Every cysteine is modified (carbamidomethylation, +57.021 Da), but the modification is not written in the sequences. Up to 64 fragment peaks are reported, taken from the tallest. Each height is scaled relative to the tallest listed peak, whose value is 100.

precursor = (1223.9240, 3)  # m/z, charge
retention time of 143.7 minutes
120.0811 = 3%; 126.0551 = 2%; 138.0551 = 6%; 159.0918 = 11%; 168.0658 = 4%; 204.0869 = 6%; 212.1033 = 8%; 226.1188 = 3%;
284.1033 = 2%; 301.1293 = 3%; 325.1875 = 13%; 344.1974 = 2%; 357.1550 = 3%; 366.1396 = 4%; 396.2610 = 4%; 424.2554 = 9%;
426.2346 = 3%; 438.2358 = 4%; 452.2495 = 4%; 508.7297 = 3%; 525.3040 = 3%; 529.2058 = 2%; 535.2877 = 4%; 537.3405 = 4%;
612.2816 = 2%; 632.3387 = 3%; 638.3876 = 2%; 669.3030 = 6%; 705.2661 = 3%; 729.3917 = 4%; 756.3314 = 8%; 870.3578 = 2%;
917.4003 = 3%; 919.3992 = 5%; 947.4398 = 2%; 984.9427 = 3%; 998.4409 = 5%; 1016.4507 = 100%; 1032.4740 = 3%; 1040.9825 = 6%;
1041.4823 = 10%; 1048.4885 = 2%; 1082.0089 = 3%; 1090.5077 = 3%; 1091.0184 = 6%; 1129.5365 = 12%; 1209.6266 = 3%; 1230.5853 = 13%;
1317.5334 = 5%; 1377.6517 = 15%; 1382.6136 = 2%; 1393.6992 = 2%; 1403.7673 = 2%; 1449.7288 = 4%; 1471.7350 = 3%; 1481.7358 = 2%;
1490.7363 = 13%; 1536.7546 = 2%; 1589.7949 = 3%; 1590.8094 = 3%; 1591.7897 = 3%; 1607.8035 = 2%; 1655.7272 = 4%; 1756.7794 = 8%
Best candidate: STWNGYYECRPQITPNLVIFTIPYSGCGTFK (prob. 0.90)
Modified residues: only the fixed ones; Monoisotopic mass: 3668.7432 Da; Mass error: +1.9 ppm; Matched intensity: 77%; Cleavages seen: 14 of 30; Protein match: Scavenger receptor cysteine-rich domain-containing protein DMBT1 (DMBT1, Q9UGM3); Protein's organism: Homo sapiens; Residues the ladder does not order: S1-R10, P11-I13, P15-L17, G28-K31
Fragment assignments: 120.0811 F immonium | 159.0918 W immonium | 212.1033 internal-PN | 226.1188 internal-PQ | 301.1293 internal-WN | 325.1875 internal-PNL | 357.1550 b3-18 | 424.2554 internal-PNLV | 426.2346 internal-ITPN | 452.2495 y4 | 508.7297 y9(2+) | 529.2058 b5-17 | 537.3405 internal-PNLVI | 612.2816 y5 | 669.3030 y6 | 756.3314 y7 | 919.3992 y8 | 998.4409 y9-18 | 1016.4507 y9 | 1032.4740 b17-17(2+) | 1040.9825 b17(2+) | 1041.4823 b17(2+) iso1 | 1082.0089 b18-17(2+) | 1090.5077 b18(2+) | 1091.0184 b18(2+) iso1 | 1129.5365 y10 | 1230.5853 y11 | 1317.5334 b10 | 1377.6517 y12 | 1490.7363 y13 | 1589.7949 y14 | 1590.8094 y14 iso1 | 1655.7272 b13 | 1756.7794 b14

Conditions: Organism(s): Homo sapiens. Recorded for this sample: material: stimulated saliva; extract: LysC and trypsin digest; method: nano-LC C18 reversed phase, Q Exactive HF, top12 DDA HCD. Fragment ions were generated by HCD.